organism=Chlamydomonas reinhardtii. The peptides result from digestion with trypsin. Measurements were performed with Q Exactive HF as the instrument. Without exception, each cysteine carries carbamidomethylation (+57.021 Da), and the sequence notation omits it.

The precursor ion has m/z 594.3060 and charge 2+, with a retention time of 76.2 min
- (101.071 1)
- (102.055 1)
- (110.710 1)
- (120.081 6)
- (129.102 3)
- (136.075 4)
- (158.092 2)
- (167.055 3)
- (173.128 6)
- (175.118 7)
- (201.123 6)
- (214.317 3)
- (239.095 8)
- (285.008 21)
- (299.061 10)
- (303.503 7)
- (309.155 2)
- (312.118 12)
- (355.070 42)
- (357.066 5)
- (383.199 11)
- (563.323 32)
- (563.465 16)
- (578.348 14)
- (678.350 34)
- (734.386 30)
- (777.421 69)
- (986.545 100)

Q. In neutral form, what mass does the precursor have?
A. The m/z less the proton mass (1.00728), all multiplied by 2, is 1186.597 Da.

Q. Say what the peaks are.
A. 175.118 y1, 563.323 y4, 678.350 y5, 777.421 y6, 312.118 b3, 158.092 y1-NH3, 101.071 Q immonium, 102.055 E immonium, 120.081 F immonium

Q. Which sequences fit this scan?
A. (-17.03)-QAEVVDQIFR (99%)

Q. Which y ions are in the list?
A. y1, y4, y5 and y6.